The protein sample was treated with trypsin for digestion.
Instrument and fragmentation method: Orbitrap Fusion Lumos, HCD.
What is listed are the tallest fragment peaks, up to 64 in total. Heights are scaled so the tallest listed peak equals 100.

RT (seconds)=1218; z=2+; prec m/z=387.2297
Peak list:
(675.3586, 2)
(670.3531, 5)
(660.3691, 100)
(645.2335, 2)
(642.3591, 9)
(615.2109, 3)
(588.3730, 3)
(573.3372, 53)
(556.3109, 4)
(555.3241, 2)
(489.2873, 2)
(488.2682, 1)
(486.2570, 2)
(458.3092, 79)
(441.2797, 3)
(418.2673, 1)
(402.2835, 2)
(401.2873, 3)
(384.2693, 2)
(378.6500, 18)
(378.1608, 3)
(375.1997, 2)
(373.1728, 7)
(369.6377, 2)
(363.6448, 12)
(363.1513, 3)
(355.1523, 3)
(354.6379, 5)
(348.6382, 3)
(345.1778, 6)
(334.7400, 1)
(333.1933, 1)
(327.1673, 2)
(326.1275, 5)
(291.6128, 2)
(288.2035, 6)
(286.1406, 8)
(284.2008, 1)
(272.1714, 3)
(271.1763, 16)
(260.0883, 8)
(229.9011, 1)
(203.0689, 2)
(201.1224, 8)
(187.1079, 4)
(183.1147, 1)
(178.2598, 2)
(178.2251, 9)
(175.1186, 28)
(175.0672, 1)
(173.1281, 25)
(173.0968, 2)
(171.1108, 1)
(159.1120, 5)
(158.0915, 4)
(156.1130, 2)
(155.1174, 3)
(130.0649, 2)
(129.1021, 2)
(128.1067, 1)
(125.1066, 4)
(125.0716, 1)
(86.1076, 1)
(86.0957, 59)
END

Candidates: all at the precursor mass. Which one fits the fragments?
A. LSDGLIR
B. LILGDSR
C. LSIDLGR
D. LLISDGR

Candidate A. Matched b and y ion counts: 9 for A, 2 for B, 4 for C and 2 for D.

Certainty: 99%
Peak assignments: 86.0957 = imm L/I | 158.0915 = y1-NH3 | 173.1281 = a2 | 175.1186 = y1 | 183.1147 = b2-H2O | 201.1224 = b2 | 260.0883 = internal SDG | 271.1763 = y2-NH3 | 286.1406 = internal DGL | 288.2035 = y2 | 345.1778 = a4 | 373.1728 = b4 | 401.2873 = y3 | 441.2797 = y4-NH3 | 458.3092 = y4 | 486.2570 = b5 | 555.3241 = y5-H2O | 556.3109 = y5-NH3 | 573.3372 = y5 | 642.3591 = y6-H2O | 660.3691 = y6